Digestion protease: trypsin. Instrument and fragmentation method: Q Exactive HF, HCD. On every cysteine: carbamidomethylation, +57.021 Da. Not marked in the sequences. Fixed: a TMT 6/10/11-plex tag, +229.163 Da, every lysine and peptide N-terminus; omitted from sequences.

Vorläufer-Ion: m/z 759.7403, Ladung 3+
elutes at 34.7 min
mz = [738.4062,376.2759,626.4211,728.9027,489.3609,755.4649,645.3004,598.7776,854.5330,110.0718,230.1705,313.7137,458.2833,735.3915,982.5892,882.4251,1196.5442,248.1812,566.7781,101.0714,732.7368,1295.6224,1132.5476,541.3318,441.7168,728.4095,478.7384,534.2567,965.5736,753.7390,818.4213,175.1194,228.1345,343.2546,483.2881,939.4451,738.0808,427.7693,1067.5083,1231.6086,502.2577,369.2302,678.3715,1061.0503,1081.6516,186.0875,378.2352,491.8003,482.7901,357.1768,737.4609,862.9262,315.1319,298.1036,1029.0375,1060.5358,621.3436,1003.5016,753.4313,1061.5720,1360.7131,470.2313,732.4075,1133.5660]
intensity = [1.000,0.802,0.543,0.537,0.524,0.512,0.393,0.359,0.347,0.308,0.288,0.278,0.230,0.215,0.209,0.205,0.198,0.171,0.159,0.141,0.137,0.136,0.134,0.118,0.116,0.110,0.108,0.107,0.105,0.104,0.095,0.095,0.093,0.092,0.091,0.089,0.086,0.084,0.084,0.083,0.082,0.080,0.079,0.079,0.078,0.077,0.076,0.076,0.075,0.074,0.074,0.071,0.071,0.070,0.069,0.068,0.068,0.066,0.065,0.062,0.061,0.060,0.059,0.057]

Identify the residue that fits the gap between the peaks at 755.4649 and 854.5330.
Observed 99.0681, residue mass 99.0684, matched to valine (V).

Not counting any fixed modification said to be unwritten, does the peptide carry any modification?
Yes, namely oxidation on M6.

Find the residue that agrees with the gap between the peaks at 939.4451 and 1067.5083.
Difference 128.0632, in line with glutamine (Q) (residue mass 128.0586).

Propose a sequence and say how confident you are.
LDYGGM(ox)GQEVQVEHIK
Match probability: 99%
Other possibilities: nothing close

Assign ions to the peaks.
376.2759 is y1; 489.3609 is y2; 626.4211 is y3; 313.7137 is y3++; 755.4649 is y4; 378.2352 is y4++; 854.5330 is y5; 427.7693 is y5++; 982.5892 is y6; 491.8003 is y6++; 1081.6516 is y7; 541.3318 is y7++; 343.2546 is b1; 458.2833 is b2; 621.3436 is b3; 678.3715 is b4; 735.3915 is b5; 882.4251 is b6; 939.4451 is b7; 1067.5083 is b8; 1196.5442 is b9; 1295.6224 is b10; 737.4609 is y4-H2O; 369.2302 is y4-H2O++; 965.5736 is y6-NH3; 482.7901 is y6-H2O++; 483.2881 is y6-NH3++; 818.4213 is b6-CH4SO; 1003.5016 is b8-CH4SO; 1132.5476 is b9-CH4SO; 738.4062 is parent-CH4SO+++; 753.7390 is parent-H2O+++; 186.0875 is int(GQ); 228.1345 is int(VQ); 315.1319 is int(GQE); 357.1768 is int(QEV); 101.0714 is imm Q; 110.0718 is imm H; 230.1705 is whole tag

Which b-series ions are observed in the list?
b1, b2, b3, b4, b5, b6, b7, b8, b9 and b10.